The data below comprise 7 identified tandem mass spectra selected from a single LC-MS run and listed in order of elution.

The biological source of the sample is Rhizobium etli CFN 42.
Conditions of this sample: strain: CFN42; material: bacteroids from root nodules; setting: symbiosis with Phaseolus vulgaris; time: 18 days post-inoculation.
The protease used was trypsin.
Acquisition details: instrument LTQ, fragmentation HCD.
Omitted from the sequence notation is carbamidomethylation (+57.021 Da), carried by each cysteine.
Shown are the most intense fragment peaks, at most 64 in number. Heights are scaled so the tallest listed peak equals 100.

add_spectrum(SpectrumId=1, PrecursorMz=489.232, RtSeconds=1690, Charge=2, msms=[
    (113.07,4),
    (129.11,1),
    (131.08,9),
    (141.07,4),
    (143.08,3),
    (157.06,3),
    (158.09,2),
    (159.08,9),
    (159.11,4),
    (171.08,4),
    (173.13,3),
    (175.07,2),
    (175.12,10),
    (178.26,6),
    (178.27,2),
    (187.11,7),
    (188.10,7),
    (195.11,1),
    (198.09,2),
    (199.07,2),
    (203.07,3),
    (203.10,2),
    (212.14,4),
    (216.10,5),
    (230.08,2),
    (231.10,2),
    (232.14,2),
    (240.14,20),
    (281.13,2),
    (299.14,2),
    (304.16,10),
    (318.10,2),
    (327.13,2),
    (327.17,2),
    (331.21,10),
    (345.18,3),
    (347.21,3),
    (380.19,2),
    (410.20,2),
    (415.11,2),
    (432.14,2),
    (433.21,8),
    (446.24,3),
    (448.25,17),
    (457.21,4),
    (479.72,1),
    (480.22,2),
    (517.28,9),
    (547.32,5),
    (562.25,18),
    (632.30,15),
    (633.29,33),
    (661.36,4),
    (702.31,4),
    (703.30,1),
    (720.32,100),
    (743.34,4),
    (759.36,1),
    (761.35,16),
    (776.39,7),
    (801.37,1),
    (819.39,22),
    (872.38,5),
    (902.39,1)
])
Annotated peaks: y1 +R = 175.12; y2 +E = 304.16; y3 +E = 433.21; y4 +E = 562.25; y5 +A = 633.29; y6 +S = 720.32; y7 +V = 819.39; y7 2+ = 410.20; b2 +GT = 159.08; b4 +VS = 345.18; y1-NH3 = 158.09; y6-H2O = 702.31; y7-H2O = 801.37; b2-H2O = 141.07; b3-H2O = 240.14; b4-H2O = 327.17; a2 = 131.08; internal VS-CO = 159.11; internal VS = 187.11
Call: GTVSAEEER (0.99)
Mods: none
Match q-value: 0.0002
Apparently also in the isolation window: NTEDADVGR (2+), giving b2 = 216.10; y2 = 232.14; y3 = 331.21; y4 = 446.24; y5 = 517.28; y6 = 632.30; y7 = 761.35

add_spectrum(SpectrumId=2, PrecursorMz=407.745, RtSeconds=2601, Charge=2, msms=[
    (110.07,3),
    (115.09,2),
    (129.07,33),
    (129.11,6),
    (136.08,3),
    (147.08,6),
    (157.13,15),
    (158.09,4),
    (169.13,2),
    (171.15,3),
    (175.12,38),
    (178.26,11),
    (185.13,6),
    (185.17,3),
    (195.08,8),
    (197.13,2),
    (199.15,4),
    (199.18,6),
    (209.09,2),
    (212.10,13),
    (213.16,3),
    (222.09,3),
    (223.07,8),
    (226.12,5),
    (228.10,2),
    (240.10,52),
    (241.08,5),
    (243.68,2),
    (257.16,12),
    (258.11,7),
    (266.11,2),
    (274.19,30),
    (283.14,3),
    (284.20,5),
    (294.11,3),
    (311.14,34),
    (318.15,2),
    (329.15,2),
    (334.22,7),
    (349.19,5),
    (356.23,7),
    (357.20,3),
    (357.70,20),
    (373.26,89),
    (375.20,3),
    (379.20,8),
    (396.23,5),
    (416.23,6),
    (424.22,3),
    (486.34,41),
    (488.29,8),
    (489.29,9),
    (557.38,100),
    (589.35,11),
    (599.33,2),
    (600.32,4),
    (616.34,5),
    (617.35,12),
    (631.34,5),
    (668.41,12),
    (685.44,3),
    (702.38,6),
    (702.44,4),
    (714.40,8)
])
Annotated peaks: y1 +R = 175.12; y2 +V = 274.19; y3 +V = 373.26; y4 +I = 486.34; y4 2+ = 243.68; y5 +A = 557.38; y6 +Q = 685.44; b2 +EQ = 258.11; b3 +A = 329.15; y1-NH3 = 158.09; y2-NH3 = 257.16; y3-NH3 = 356.23; y6-NH3 = 668.41; b2-H2O = 240.10; b2-NH3 = 241.08; b3-H2O = 311.14; b4-H2O = 424.22; internal AI-CO = 157.13; internal VV-CO = 171.15; internal AI = 185.13; internal IV-CO = 185.17; internal VV = 199.15; internal IV = 213.16; internal AIV = 284.20
Call: EQAIVVR (0.99)
Mods: none
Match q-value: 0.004

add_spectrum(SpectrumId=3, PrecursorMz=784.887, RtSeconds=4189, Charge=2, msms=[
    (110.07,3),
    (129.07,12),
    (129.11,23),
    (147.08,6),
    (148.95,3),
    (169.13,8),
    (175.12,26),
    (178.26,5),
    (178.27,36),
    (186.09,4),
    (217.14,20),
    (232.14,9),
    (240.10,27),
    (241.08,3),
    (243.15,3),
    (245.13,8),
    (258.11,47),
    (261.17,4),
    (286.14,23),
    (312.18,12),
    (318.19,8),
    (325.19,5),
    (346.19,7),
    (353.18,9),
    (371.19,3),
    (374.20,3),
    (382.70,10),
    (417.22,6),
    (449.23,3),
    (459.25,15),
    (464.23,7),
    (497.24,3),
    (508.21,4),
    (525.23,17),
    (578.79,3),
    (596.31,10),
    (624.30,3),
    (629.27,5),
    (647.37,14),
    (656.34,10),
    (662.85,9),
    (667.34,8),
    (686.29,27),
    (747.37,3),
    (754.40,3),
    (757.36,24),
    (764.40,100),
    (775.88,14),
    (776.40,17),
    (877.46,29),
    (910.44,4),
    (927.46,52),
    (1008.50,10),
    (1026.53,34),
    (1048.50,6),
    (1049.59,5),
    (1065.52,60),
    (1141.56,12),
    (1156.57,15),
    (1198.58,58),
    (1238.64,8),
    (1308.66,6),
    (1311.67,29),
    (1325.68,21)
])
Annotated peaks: y1 +R = 175.12; y2 +H = 312.18; y3 +F = 459.25; y4 +H = 596.31; y5 +A = 667.34; y6 +P = 764.40; y6 2+ = 382.70; y7 +Y = 927.46; y7 2+ = 464.23; y8 +V = 1026.53; y9 +D = 1141.56; y10 +G = 1198.58; y11 +I = 1311.67; y11 2+ = 656.34; b2 +EQ = 258.11; b3 +I = 371.19; y6-NH3 = 747.37; y7-NH3 = 910.44; b2-H2O = 240.10; b2-NH3 = 241.08; b3-H2O = 353.18; b5-H2O = 525.23; b6-H2O = 624.30; p-H2O 2+ = 775.88; internal IGD = 286.14; immonium H = 110.07
Call: EQIGDVYPAHFHR (0.99)
Mods: none
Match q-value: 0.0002

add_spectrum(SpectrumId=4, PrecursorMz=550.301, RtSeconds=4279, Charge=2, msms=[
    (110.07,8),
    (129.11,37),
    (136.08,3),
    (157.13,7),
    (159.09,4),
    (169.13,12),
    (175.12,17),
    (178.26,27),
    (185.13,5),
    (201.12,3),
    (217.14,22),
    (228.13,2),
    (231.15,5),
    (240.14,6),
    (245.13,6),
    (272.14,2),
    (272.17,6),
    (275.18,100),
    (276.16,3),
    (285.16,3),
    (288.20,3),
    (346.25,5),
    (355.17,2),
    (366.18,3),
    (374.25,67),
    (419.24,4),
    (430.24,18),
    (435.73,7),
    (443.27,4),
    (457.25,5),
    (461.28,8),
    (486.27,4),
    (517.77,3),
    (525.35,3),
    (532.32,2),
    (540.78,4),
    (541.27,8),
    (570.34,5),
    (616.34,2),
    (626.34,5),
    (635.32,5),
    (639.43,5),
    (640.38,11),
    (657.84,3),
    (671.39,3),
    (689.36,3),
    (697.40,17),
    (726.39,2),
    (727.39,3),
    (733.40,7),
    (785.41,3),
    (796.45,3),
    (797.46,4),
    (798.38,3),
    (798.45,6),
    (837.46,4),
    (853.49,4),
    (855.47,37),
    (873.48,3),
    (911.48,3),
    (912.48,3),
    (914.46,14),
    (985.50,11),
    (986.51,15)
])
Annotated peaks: y1 +R = 175.12; y4 +PAS = 430.24; y6 +PI = 640.38; y7 +G = 697.40; y9 +GV = 853.49
Call: VM(ox)GVGPIPASR (0.90)
Mods: oxidation on M2
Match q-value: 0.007

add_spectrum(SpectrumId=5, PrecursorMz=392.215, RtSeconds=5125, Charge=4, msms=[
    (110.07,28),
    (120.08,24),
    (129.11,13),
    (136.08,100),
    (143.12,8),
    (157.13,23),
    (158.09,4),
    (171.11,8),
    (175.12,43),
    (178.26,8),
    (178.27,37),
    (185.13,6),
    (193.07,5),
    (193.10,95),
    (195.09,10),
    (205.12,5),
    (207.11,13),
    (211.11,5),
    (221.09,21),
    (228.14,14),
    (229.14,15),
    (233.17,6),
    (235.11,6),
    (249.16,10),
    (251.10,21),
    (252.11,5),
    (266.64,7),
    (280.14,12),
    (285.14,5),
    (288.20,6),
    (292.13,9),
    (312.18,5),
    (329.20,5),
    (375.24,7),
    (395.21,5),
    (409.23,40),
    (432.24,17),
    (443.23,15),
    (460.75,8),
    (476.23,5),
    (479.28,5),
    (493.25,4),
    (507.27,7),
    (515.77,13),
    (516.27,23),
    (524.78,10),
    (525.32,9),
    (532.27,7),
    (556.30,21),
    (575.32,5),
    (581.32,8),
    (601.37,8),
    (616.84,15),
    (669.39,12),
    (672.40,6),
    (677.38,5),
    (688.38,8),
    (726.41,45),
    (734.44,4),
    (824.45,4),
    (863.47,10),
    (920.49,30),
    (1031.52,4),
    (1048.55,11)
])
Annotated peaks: y1 +R = 175.12; y2 +H = 312.18; y3 +P = 409.23; y3 2+ = 205.12; y4 +F = 556.30; y5 +L = 669.39; y6 +G = 726.41; y7 +H = 863.47; y7 2+ = 432.24; y8 +G = 920.49; y8 2+ = 460.75; y9 +Q = 1048.55; y9 2+ = 524.78; y10 2+ +I = 581.32; y11 2+ +A = 616.84; b2 +IG = 171.11; y1-NH3 = 158.09; y9-NH3 = 1031.52; y9-NH3 2+ = 516.27; a2 = 143.12; internal AI-CO = 157.13; internal AI = 185.13; internal GY-CO = 193.10; internal GH = 195.09; internal YA-CO = 207.11; internal GY = 221.09; internal YA = 235.11; internal GHG = 252.11; internal GYA = 292.13; immonium H = 110.07; immonium F = 120.08; immonium Y = 136.08
Call: IGYAIQGHGLFPHR (0.99)
Mods: none
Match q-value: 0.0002

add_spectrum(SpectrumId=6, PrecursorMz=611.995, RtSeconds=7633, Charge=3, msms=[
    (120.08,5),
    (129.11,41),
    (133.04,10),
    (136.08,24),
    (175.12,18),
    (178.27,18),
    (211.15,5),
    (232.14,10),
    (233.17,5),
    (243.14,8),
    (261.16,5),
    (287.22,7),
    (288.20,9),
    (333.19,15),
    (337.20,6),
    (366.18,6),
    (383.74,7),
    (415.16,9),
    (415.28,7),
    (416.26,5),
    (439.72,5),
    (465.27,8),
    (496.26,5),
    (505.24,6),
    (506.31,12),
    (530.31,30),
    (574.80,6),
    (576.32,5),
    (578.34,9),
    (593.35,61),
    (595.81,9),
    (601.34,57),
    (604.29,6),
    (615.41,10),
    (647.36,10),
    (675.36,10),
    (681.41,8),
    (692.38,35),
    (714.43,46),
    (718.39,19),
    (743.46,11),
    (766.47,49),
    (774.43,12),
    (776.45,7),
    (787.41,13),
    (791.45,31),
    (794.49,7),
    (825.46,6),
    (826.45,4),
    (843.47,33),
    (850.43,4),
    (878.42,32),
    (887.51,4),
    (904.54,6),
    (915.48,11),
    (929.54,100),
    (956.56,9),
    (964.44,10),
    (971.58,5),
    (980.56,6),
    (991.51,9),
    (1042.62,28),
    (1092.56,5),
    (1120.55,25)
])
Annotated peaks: y1 +R = 175.12; y2 +L = 288.20; y3 +Q = 416.26; y4 +N = 530.31; y5 +A = 601.34; y6 +L = 714.43; y7 +E = 843.47; y8 +L = 956.56; b3 +LDH = 366.18; b5 +PI = 576.32; b6 +A = 647.36; b7 +A = 718.39; b8 +C = 878.42; b8 2+ = 439.72; b9 +L = 991.51; b9 2+ = 496.26; b10 +E = 1120.55; y7-H2O = 825.46; a8 = 850.43; a10 = 1092.56; immonium C(cam) = 133.04
Call: LDHPIAACLELANQLR (0.99)
Mods: only the fixed ones
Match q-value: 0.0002

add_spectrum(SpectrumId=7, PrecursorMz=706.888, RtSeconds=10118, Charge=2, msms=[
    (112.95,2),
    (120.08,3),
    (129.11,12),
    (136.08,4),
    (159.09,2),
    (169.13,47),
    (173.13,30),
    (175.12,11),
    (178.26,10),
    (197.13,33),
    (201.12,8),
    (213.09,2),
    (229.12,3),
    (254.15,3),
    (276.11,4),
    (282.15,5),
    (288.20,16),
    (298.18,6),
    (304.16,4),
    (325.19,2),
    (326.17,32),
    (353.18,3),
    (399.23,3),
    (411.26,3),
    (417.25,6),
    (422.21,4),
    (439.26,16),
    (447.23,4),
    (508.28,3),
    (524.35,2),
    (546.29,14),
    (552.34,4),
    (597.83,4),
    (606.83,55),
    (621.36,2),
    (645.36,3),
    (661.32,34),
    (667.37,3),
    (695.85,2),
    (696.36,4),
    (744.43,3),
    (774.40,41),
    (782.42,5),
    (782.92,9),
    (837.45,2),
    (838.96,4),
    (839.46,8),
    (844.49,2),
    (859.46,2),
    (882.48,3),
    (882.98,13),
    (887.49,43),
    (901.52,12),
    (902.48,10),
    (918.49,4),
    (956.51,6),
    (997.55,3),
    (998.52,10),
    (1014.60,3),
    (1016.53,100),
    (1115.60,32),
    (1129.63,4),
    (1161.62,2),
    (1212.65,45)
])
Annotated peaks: y1 +R = 175.12; y2 +E = 304.16; y3 +L = 417.25; y4 +E = 546.29; y5 +D = 661.32; y6 +L = 774.40; y7 +L = 887.49; y8 +E = 1016.53; y9 +V = 1115.60; y10 +P = 1212.65; y10 2+ = 606.83; b2 +SL = 201.12; b3 +P = 298.18; y8-H2O = 998.52; y10-H2O 2+ = 597.83; b5-H2O = 508.28; b6-H2O = 621.36; a2 = 173.13; internal PV-CO = 169.13; internal PV = 197.13; internal VE = 229.12; internal PVE = 326.17; internal LPVE = 439.26; internal PVELL = 552.34; internal PVELLD = 667.37
Call: SLPVELLDELER (0.99)
Mods: none
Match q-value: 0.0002